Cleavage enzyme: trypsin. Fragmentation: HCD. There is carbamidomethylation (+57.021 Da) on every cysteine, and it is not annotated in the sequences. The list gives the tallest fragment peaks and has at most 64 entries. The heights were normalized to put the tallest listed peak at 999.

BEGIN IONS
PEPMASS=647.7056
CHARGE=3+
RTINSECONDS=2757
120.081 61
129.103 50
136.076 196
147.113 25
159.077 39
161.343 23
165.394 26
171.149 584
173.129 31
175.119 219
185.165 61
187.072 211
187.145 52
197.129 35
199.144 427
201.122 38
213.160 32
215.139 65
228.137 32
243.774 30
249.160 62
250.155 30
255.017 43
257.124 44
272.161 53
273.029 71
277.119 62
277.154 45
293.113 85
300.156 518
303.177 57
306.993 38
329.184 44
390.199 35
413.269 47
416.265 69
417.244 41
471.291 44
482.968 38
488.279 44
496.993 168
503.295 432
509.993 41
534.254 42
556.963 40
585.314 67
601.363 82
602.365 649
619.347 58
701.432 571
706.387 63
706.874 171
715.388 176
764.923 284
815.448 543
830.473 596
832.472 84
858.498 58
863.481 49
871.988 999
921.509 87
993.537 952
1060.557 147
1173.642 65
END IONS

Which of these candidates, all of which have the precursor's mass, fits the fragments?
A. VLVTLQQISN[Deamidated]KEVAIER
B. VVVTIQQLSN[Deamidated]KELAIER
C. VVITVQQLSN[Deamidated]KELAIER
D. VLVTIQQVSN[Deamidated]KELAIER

C. b and y ions that find a matching peak: 8 for A, 11 for B, 14 for C and 11 for D.

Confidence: 0.99
Annotation:
171.149	a2
173.129	internal TV-28
175.119	y1
185.165	internal VI-28
187.145	internal IT-28
197.129	internal IT-18
199.144	b2
201.122	internal TV
213.160	internal VI
215.139	internal IT
257.124	internal QQ
413.269	b4
417.244	y3
488.279	y4
601.363	y5
706.387	y12-18^2
706.874	y12-17^2
715.388	y12^2
764.923	y13^2
815.448	y14^2
858.498	y7
863.481	y15-17^2
871.988	y15^2
921.509	y16^2
1060.557	y9
1173.642	y10